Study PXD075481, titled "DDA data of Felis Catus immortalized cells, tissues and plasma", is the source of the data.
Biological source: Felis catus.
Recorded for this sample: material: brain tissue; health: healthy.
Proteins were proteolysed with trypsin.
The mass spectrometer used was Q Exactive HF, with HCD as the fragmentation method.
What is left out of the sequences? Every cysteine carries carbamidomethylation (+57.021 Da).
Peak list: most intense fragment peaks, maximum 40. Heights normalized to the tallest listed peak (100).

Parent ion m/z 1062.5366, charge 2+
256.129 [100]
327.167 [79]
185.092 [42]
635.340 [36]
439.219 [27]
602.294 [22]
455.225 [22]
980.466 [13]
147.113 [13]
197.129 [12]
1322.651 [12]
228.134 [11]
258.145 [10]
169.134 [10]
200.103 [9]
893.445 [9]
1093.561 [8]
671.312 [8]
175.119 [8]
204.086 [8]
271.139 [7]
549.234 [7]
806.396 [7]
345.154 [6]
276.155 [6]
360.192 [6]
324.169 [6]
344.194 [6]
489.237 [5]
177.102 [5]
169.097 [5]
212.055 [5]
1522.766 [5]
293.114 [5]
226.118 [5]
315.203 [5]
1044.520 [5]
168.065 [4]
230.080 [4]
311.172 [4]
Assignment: [+42.0106]-AAAAQFSLTQLSSGNPVYEK
ID confidence: 99%
Modifications: acetylation on the N-terminus
Elemental formula: C94H146N24O32
Calculated mass: 2123.0535 Da
Mass error: +2.4 ppm
Share of listed intensity explained: 85%
Bonds covered: 13 of 19
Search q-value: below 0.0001
Protein's organism: Felis catus
Neutral mass: 2123.059 Da
Residues the ladder does not order: A1-A2, S7-L8, T9-Q10, S13-N15, P16-V17
Ion assignments: b3+ 256.129, b4+ 327.167, b2+ 185.092, y5+ 635.340, y3+ 439.219, b6+ 602.294, b5+ 455.225, y9+ 980.466, y1+ 147.113, PV internal 197.129, y12+ 1322.651, a3+ 228.134, y2-H2O+ 258.145, PV-CO internal 169.134, AQ internal 200.103, y8+ 893.445, y10+ 1093.561, b7-H2O+ 671.312, AAQ internal 271.139, y2+ 276.155, PVY internal 360.192, PVYE internal 489.237, y14+ 1522.766, YE internal 293.114, NPV internal 311.172